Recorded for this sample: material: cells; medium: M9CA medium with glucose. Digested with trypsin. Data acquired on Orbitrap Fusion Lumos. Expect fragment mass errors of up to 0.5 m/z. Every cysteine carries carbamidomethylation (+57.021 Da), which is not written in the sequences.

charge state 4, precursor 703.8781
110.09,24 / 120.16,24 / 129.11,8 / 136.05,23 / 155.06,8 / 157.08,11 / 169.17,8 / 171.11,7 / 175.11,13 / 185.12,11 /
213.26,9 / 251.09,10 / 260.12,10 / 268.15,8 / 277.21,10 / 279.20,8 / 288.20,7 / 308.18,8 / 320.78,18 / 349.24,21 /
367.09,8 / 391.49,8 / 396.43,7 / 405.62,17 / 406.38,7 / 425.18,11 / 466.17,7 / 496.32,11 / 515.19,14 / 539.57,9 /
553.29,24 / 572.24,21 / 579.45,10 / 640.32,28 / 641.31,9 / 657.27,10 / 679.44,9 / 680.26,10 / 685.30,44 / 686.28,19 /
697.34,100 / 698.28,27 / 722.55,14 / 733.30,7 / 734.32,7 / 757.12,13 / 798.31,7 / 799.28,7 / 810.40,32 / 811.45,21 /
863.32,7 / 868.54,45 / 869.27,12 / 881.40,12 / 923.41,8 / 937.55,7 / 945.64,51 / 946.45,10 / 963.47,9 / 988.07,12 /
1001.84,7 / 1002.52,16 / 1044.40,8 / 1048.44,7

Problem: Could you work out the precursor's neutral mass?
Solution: M = (m/z − 1.00728) × 4 = 2811.483 Da.

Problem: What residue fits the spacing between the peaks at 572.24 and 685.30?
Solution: Between the peaks lies a gap of 113.06, matching leucine or isoleucine (L/I), for which the residue mass is 113.08.

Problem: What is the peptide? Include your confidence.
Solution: DYVHGIPVYLIVHDNPGLLGSGAHLR
Confidence: 99%

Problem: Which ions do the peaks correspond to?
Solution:
697.34: y7+
945.64: b17++
868.54: b15++
685.30: b6+
810.40: y8+
640.32: y6+
698.28: y7+ isotope
553.29: y5+
110.09: immonium H
136.05: immonium Y
349.24: y7++
572.24: b5+
686.28: b6+ isotope
320.78: y6++
1002.52: b18++
722.55: y14++
515.19: b4+
175.11: y1+
881.40: b8+
496.32: y4+
157.08: y1-H2O+
425.18: y3+
277.21: y5++
657.27: a6+
579.45: b10++ or b15+++
251.09: a2+
963.47: y10-NH3+
641.31: y6+ isotope
213.26: y3++
279.20: b2+
923.41: y9+
1044.40: b9+
863.32: b8-H2O+
288.20: y2+

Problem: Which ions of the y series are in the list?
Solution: y1, y2, y3, y4, y5, y6, y7, y8, y9 and y14.